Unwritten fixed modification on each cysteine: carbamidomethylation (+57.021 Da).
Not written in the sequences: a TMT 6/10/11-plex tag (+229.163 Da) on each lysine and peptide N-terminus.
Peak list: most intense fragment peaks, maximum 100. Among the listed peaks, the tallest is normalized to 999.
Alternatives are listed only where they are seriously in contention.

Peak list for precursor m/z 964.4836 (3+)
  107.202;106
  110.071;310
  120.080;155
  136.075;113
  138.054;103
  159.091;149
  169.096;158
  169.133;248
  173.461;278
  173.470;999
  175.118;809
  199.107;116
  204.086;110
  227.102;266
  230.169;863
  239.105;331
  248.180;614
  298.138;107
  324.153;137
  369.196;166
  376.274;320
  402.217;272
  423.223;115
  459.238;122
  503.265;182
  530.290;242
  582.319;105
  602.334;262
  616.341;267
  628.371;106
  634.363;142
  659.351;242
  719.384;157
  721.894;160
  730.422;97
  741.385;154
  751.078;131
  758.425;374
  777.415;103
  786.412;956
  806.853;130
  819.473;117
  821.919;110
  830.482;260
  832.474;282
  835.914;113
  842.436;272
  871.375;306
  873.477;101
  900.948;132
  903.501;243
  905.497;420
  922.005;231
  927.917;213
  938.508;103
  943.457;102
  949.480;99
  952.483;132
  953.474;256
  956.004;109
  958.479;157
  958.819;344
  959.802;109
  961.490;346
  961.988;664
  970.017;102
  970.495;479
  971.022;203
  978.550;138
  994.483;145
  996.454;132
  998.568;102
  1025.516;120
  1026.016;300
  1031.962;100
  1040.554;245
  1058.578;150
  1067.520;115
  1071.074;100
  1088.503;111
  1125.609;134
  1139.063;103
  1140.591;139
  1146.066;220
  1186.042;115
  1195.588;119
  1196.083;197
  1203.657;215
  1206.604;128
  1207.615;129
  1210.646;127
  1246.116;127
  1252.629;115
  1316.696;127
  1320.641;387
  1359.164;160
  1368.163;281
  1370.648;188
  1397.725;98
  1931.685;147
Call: GDTVGVFWNN[+0.9840]EKDQPENIVDR (70%); GDTVGVFWN[+0.9840]NEKDQPENIVDR (20%)
The fragments leave the site open.
Protein match: Eukaryotic translation initiation factor 3 subunit B (PRT1, G0RXS6)
Measured neutral mass: 2890.429 Da
Annotated peaks (top candidate): Imm-F (120.080), Imm-W (159.091), y1 (175.118), cleaved tag (230.169), b2 (402.217), b3 (503.265), b4 (602.334), y5 (616.341), b5 (659.351), y10 2+ (721.894), b6 (758.425), y11-H2O 2+ (777.415), y11 2+ (786.412), y7 (842.436), y13 2+ (900.948), b7 (905.497), y8-H2O (952.483), y8-NH3 (953.474), p-H2O 3+ (958.479), p-NH3 3+ (958.819), b13 2+ (961.490), b13 2+ iso1 (961.988), y8 (970.495), b14 2+ (1025.516), y15 2+ (1067.520), b17 2+ (1195.588), b17 2+ iso1 (1196.083), b10 (1320.641), b20 2+ (1359.164)

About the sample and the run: Sample organism: Thermochaetoides thermophila. Experimental condition: strain: CGMCC 3.17990; material: mycelium; medium: CCM medium; time: 3 days growth; temperature: 30, 50 and 55 °C mixed in one TMT set; fraction: 6. Digest: trypsin. Instrument: Q Exactive Plus (fragmentation by HCD).